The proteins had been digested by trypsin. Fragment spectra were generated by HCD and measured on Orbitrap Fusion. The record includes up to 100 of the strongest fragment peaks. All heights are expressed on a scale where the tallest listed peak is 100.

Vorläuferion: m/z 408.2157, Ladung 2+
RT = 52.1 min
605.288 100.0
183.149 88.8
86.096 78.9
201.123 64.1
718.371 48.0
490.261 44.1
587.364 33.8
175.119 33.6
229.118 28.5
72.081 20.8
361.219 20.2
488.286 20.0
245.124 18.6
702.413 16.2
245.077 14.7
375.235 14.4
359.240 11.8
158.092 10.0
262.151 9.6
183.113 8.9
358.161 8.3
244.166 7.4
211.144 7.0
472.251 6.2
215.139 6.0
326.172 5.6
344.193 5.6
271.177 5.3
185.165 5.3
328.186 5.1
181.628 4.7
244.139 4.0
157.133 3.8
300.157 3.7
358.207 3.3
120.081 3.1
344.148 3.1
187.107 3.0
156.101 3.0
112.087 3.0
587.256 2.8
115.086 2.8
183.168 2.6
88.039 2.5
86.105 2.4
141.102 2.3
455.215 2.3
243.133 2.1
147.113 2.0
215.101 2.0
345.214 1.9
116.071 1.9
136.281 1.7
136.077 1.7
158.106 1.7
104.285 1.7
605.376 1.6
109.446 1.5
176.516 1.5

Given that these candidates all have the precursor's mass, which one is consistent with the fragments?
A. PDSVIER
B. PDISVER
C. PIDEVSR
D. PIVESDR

C = PIDEVSR. Totals of matched b and y ions: 2 for A, 4 for B, 9 for C and 4 for D.

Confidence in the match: 99%
Fragment ions:
  72.081 imm(V)
  86.096 imm(L/I)
  88.039 imm(D)
  112.087 imm(R-NH3)
  158.092 y1-NH3+
  175.119 y1+
  183.149 a2+
  187.107 int VS
  201.123 int ID-CO
  211.144 b2+
  229.118 int ID
  244.139 y2-H2O+
  245.077 int DE
  245.124 y2-NH3+
  262.151 y2+
  326.172 b3+
  344.193 y3-NH3+
  358.161 int IDE
  361.219 y3+
  455.215 b4+
  472.251 y4-H2O+
  490.261 y4+
  605.288 y5+
  718.371 y6+